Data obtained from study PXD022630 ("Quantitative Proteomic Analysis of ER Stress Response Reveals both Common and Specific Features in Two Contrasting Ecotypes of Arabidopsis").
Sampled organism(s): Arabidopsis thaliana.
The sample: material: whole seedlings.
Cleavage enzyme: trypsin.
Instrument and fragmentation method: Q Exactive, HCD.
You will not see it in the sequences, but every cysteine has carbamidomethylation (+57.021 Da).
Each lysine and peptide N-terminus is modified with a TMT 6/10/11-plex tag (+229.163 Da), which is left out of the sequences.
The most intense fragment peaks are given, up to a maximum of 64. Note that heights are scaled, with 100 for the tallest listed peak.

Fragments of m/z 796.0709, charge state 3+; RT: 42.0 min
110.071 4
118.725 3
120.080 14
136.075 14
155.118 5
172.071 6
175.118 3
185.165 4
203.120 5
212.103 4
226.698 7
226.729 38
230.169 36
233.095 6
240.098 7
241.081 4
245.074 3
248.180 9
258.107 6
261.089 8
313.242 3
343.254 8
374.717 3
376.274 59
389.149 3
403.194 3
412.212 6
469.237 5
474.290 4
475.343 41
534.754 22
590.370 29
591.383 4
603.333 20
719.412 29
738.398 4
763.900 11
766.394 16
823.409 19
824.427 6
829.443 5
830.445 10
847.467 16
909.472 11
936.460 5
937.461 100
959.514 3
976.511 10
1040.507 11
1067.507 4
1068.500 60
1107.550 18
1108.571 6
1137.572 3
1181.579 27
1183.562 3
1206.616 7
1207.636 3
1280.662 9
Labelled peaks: 937.461 b6; 1068.500 b7; 376.274 y1; 475.343 y2; 230.169 whole tag; 1181.579 b8; 603.333 b3; 823.409 b5; 766.394 b4; 136.075 Imm-Y; 1040.507 a7; 909.472 a6; 1280.662 b9; 343.254 b1; 261.089 internal ME; 240.098 internal EQ-H2O; 258.107 internal EQ; 172.071 internal GN; 233.095 internal ME-CO; 829.443 y5-NH3; 474.290 b2; 738.398 a4; 389.149 internal MEQ
Best hit: LMEYGNMLVMEQENVK 0.90
Chemical formula: C98[13C]8H174N22[15N]2O31S3 | Calculated monoisotopic mass: 2385.2148 Da | Precursor mass error: -10.0 ppm | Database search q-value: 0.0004 | Observed mass: 2385.191 Da